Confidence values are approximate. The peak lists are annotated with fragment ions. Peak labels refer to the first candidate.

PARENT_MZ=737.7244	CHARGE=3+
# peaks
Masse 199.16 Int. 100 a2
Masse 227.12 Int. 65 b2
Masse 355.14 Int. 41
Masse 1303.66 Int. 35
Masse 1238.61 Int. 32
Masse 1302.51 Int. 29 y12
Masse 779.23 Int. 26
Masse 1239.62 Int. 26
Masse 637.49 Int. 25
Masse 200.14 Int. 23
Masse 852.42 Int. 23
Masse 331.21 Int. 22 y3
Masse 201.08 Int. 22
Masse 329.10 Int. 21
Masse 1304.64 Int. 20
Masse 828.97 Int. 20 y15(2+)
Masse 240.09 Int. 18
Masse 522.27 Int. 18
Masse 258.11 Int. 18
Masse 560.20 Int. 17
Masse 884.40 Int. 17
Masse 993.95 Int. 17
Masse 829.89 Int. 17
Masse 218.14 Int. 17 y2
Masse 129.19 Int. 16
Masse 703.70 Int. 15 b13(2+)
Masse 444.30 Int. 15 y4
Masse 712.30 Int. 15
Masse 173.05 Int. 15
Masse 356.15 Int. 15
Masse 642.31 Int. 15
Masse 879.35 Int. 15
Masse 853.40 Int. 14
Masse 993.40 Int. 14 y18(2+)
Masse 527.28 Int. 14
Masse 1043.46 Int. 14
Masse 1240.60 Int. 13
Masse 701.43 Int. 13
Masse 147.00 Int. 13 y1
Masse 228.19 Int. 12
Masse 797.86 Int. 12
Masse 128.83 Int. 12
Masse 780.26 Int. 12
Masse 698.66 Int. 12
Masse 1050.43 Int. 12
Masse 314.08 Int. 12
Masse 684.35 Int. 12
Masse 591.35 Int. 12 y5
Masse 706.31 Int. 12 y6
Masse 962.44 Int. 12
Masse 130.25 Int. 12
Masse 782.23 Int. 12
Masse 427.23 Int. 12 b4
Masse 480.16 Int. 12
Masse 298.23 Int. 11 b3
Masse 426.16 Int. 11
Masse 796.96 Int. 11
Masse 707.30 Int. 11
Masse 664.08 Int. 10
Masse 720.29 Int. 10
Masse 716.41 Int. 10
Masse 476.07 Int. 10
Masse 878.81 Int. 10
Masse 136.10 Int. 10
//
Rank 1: LIAEQPEKPVGDEVDM[Oxidation]ILAK
Chance of being right: 99%
Could also be: none close
Mods: oxidation on M16
Molecular formula: C97H163N23O33S
Precursor mass error: +0.4 ppm
Explained intensity: 30%
Backbone bonds with an ion: 12 of 19
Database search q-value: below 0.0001
Protein's organism: Trichodesmium erythraeum
Measured neutral mass: 2210.151 Da
Residues the ladder does not order: P6-K8, P9-E13

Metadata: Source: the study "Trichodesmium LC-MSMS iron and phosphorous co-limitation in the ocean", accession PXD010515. Material from Trichodesmium erythraeum IMS101 was analysed. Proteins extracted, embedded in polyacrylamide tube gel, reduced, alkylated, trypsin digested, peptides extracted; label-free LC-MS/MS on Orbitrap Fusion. Sample conditions: strain: IMS101. Digest: trypsin. Spectra were acquired on Orbitrap Fusion. MS2 resolution: low (0.5 m/z tolerance).